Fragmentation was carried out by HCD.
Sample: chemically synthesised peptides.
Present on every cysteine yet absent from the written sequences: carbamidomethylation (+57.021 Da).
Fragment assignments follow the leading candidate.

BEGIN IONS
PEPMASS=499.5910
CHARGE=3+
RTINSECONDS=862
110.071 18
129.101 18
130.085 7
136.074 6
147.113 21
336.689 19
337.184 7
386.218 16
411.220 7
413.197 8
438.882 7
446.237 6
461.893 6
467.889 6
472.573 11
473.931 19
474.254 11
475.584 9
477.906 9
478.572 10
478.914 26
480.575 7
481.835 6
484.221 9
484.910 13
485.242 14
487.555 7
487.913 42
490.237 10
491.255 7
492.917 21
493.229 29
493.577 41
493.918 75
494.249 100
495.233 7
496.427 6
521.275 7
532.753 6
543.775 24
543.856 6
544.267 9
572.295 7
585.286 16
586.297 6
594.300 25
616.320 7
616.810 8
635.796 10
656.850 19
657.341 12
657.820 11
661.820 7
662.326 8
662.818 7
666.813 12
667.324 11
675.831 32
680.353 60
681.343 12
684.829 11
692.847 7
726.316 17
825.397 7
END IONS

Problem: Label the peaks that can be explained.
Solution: y1 147.113, y3 411.220, y7 825.397, y7(2+) 413.197, y10(2+) 616.320, y11(2+) 680.353, b5(2+) 336.689, b6(2+) 386.218, b9(2+) 543.775, b10(2+) 594.300, b11(2+) 675.831, y1-H2O 129.101, y1-NH3 130.085, b10-H2O(2+) 585.286, b11-H2O(2+) 666.813, b11-NH3(2+) 667.324, parent-NH3(3+) 493.918, H immonium 110.071, Y immonium 136.074, parent-NH3(3+)+i 494.249

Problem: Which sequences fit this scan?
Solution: HQRIHVGEETYK, 0.99

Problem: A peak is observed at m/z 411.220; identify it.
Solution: Identity of m/z 411.220: y3 - the last 3 residues (TYK), charge 1+.

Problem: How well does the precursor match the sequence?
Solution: The theoretical value, m/z 499.5917, yields a relative error of -1.3 ppm.

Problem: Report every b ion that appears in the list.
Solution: b5, b6, b9, b10 and b11.

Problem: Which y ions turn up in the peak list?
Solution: y1, y3, y7, y10 and y11.